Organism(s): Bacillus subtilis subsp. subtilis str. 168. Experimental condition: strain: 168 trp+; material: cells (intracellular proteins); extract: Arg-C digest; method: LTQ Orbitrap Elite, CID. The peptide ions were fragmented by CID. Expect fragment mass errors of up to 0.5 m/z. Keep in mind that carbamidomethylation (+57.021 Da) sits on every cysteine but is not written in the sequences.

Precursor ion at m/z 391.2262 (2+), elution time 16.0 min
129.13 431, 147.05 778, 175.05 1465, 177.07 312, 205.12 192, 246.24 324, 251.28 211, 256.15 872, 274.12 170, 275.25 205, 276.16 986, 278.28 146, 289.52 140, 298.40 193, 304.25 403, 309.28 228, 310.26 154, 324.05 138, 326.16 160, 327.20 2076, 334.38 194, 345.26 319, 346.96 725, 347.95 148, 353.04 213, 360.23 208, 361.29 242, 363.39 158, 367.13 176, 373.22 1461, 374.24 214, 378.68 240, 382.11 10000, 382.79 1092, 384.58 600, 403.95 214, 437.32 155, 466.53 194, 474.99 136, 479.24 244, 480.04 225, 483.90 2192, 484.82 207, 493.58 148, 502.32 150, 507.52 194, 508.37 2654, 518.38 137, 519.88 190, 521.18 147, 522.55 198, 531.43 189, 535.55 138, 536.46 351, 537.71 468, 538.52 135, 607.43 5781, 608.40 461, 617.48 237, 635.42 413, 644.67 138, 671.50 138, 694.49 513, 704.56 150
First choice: SSVYVVK - confident
Modifications: none
Bonds covered: 6 of 6
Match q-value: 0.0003
Protein match: Succinate--CoA ligase [ADP-forming] subunit beta (sucC, P80886)
Position in protein: 40-46
Species: Bacillus subtilis
Observed mass: 780.438 Da
Specificity: one end was not made by the enzyme
What each peak is: y(3) 345.26, y(4) 508.37, y(5) 607.43, y(5)++ 304.25, y(6) 694.49, b(2) 175.05, b(5) 536.46, b(6) 635.42, y(1)-H2O 129.13, y(3)-H2O 327.20, b(3)-H2O 256.15, b(6)-H2O 617.48, precursor-H2O++ 382.11, y(5) 13C 608.40